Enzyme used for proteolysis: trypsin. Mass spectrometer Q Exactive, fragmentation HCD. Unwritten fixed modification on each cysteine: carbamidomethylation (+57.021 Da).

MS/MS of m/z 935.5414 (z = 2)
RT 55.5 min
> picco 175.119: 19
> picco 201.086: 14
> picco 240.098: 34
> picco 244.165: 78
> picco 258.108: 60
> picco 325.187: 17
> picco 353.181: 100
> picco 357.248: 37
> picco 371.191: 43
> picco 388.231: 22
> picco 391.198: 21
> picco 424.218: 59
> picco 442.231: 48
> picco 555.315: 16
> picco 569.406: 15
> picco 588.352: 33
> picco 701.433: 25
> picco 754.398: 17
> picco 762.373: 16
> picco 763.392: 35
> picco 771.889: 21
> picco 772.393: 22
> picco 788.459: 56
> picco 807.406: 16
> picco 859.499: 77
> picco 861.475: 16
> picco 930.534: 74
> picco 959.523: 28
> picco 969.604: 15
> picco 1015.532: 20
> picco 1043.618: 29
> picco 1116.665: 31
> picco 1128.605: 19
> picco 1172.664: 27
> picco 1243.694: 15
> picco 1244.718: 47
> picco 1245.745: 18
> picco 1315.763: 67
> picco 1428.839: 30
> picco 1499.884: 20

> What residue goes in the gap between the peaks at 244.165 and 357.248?
Peak-to-peak difference 113.083; matches leucine or isoleucine (L/I), residue mass 113.084.

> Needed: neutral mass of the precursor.
1869.068 Da, found by subtracting 1.00728 from the m/z and multiplying the difference by 2.

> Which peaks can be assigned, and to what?
201.086 is internal AE, 240.098 is b2-H2O, 244.165 is y2, 258.108 is b2, 353.181 is b3-H2O, 357.248 is y3, 371.191 is b3, 424.218 is b4-H2O, 442.231 is b4, 555.315 is b5, 569.406 is y5, 754.398 is b7, 969.604 is y9, 1116.665 is y10, 1244.718 is y11, 1315.763 is y12, 1428.839 is y13, 1499.884 is y14

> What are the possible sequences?
EQLAIAQFAESLLVIPK
Reliability: confident
Probable second peptide in the scan: YGVAVGNTPGVLTETTAELAASLSLAAAR, 3+, precursor 935.17. Ions: 175.119 is y1, 388.231 is y4, 391.198 is b4, 701.433 is y7, 762.373 is b8, 788.459 is y8, 859.499 is y9, 930.534 is y10, 1043.618 is y11, 1128.605 is b12, 1172.664 is y12, 1243.694 is y13